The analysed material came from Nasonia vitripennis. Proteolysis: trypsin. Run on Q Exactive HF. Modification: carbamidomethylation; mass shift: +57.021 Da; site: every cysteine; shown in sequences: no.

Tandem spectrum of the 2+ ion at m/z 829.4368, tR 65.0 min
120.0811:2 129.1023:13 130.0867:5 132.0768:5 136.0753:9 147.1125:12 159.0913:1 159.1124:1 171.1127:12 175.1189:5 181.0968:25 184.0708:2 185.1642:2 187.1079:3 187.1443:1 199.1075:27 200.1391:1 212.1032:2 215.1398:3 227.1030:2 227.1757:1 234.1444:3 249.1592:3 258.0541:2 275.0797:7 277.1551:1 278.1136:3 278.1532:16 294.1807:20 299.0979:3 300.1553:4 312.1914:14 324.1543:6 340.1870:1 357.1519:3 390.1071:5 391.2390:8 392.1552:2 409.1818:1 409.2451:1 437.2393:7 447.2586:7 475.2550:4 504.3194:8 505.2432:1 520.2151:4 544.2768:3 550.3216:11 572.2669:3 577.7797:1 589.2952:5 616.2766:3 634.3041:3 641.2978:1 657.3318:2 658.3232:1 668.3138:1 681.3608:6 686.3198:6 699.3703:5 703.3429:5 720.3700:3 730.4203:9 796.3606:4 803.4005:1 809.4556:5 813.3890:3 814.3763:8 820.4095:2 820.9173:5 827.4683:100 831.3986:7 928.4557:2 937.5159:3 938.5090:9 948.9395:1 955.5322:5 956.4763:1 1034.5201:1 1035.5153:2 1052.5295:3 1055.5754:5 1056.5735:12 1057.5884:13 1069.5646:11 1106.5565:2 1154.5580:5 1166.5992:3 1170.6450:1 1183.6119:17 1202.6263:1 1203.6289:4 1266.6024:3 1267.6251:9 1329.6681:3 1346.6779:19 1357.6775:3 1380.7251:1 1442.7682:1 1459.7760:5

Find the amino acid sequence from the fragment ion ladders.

Given a precursor m/z of 829.4368 and a charge of 2+, the neutral mass equals 1656.859 Da.

y ladder (C-terminus first), start = water + proton (19.018):
y1 147.1125: +128.0947 = K
y2 278.1532: +131.0407 = M
y3 391.2390: +113.0858 = L/I
y4 504.3194: +113.0804 = L/I
y6 730.4203: +226.1009 = tentatively E + P, order unknown
y7 827.4683: +97.0480 = P
y8 955.5322: +128.0639 = Q
y9 1069.5646: +114.0324 = N
y10 1183.6119: +114.0473 = N
y11 1346.6779: +163.0660 = Y
y12 1459.7760: +113.0981 = L/I
From the last y ion to the intact peptide (MH+): 198.09 = tentatively P + T, order unknown

b ladder from the N-terminus, baseline proton = 1.007:
b2 199.1075: +198.1002 = tentatively P + T, order unknown
b3 312.1914: +113.0839 = L/I
b4 475.2550: +163.0636 = Y
b5 589.2952: +114.0402 = N
b6 703.3429: +114.0477 = N
b7 831.3986: +128.0557 = Q
b8 928.4557: +97.0571 = P
b10 1154.5580: +226.1023 = tentatively E + P, order unknown
b11 1267.6251: +113.0671 = L/I
b12 1380.7251: +113.1000 = L/I
From the last b ion up to MH+ less water: 259.13 = tentatively K + M, order unknown

Combined: (198.1002 Da)LYNNQP(226.1023 Da)LLMK. These steps give only the mass of each gap. Leu and Ile weigh the same, so both are written L.

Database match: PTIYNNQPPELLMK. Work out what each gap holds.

- PT: calculated 198.100, observed 198.1002
- PE: calculated 226.095, observed 226.1023
Total: 1656.855 Da calculated, 1656.859 Da from the precursor.

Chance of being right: 0.99
Fragment ions: 147.1125 -> y1, 278.1532 -> y2, 391.2390 -> y3, 504.3194 -> y4, 730.4203 -> y6, 827.4683 -> y7, 955.5322 -> y8, 1069.5646 -> y9, 1183.6119 -> y10, 1346.6779 -> y11, 1459.7760 -> y12, 199.1075 -> b2, 312.1914 -> b3, 475.2550 -> b4, 589.2952 -> b5, 703.3429 -> b6, 831.3986 -> b7, 928.4557 -> b8, 1154.5580 -> b10, 1267.6251 -> b11, 1380.7251 -> b12, 129.1023 -> y1-H2O, 130.0867 -> y1-NH3, 809.4556 -> y7-H2O, 937.5159 -> y8-H2O, 938.5090 -> y8-NH3, 1052.5295 -> y9-NH3, 1166.5992 -> y10-NH3, 1329.6681 -> y11-NH3, 181.0968 -> b2-H2O, 294.1807 -> b3-H2O, 572.2669 -> b5-NH3, 686.3198 -> b6-NH3, 813.3890 -> b7-H2O, 814.3763 -> b7-NH3, 171.1127 -> a2, 447.2586 -> a4, 803.4005 -> a7, 820.9173 -> precursor-NH3^2, 187.1443 -> int. TI-CO, 215.1398 -> int. TI, 227.1030 -> int. PE, 227.1757 -> int. LL, 249.1592 -> int. IY-CO, 277.1551 -> int. IY, 278.1136 -> int. YN, 324.1543 -> int. PPE, 340.1870 -> int. PEL, 357.1519 -> int. NNQ, 392.1552 -> int. YNN, 437.2393 -> int. PPEL, 505.2432 -> int. IYNN, 520.2151 -> int. YNNQ, 550.3216 -> int. PPELL, 681.3608 -> int. PPELLM, 136.0753 -> immonium Y